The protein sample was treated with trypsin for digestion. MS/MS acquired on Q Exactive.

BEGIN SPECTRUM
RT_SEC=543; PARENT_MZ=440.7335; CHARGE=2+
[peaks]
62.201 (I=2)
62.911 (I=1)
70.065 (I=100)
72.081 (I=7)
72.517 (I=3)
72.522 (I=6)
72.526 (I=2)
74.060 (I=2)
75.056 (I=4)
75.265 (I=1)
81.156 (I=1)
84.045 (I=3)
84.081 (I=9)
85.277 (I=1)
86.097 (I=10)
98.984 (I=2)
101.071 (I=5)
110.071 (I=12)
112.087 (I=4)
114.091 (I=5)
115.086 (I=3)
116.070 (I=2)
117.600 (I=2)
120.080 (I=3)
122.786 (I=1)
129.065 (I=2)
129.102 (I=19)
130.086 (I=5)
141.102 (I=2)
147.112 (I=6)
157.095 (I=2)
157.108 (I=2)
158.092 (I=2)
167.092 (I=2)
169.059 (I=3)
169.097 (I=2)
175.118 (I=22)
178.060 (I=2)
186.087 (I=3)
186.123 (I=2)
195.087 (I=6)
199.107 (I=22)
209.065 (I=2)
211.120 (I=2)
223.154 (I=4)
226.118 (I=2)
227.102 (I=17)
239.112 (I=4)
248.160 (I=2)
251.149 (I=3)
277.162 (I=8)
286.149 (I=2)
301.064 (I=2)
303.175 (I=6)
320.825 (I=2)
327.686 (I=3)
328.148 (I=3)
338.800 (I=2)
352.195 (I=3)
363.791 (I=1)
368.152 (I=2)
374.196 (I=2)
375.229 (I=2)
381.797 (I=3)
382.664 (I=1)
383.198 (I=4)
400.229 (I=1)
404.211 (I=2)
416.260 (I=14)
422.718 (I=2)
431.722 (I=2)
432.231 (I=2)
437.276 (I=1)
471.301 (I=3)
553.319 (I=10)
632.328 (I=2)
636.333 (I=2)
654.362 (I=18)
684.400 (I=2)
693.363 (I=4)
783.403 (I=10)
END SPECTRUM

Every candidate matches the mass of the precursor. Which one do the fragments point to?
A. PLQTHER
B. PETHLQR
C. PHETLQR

Which one? B, PETHLQR.

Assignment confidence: very high
Peak assignments:
m/z 70.065: Imm-P
m/z 199.107: a2
m/z 175.118: y1
m/z 654.362: y5
m/z 227.102: b2
m/z 416.260: y3
m/z 110.071: Imm-H
m/z 783.403: y6
m/z 86.097: Imm-L/I
m/z 553.319: y4
m/z 277.162: y4++
m/z 303.175: y2
m/z 101.071: Imm-Q
m/z 112.087: Imm-R-NH3
m/z 239.112: internal TH
m/z 383.198: y6-H2O++
m/z 223.154: internal HL-CO
m/z 327.686: y5++
m/z 328.148: b3
m/z 84.045: Imm-E-H2O
m/z 251.149: internal HL
m/z 352.195: internal THL
m/z 286.149: y2-NH3
m/z 431.722: p-H2O++
m/z 157.108: y1-H2O
m/z 211.120: internal TH-CO
m/z 158.092: y1-NH3
m/z 74.060: Imm-T
m/z 368.152: internal ETH